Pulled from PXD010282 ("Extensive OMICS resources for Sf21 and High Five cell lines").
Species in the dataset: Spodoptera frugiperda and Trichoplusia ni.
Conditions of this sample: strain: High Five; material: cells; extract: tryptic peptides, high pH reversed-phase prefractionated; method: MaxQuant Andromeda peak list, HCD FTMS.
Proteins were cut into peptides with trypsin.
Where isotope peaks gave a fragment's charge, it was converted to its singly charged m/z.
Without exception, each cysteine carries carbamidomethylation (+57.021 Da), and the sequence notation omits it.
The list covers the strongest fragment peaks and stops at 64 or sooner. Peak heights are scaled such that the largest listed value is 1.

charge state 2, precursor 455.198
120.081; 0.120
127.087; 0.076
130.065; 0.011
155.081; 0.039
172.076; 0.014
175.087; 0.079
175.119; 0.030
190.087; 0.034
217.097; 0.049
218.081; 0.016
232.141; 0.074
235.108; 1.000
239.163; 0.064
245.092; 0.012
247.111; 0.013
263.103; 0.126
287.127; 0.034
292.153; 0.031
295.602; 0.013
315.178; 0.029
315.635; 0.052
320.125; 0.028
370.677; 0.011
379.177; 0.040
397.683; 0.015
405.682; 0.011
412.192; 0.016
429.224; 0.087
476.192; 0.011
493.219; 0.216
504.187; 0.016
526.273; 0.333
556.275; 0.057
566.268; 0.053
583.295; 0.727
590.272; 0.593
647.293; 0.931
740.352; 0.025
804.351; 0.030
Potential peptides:
1. DFGPNM(+15.99)GR	0.99
Modified residues: oxidation on M6 | Chemical formula: C37H56N12O13S | Monoisotopic mass: 908.3811 Da | Share of listed intensity explained: 90% | Bonds covered: 7 of 7 | Neutral mass: 908.381 Da
Peaks accounted for: 235.108 [a2], 647.293 [y6], 583.295 [y6-64], 590.272 [y5], 526.273 [y5-64], 493.219 [y4], 263.103 [b2], 120.081 [Imm-F], 429.224 [y4-64], 127.087 [internal-GP-28], 232.141 [y2], 315.635 [y6-17^2], 379.177 [y3], 155.081 [internal-GP], 287.127 [y5-17^2], 175.119 [y1], 315.178 [y3-64], 320.125 [b3], 397.683 [y7^2], 247.111 [y4^2], 245.092 [b2-18], 476.192 [y4-17]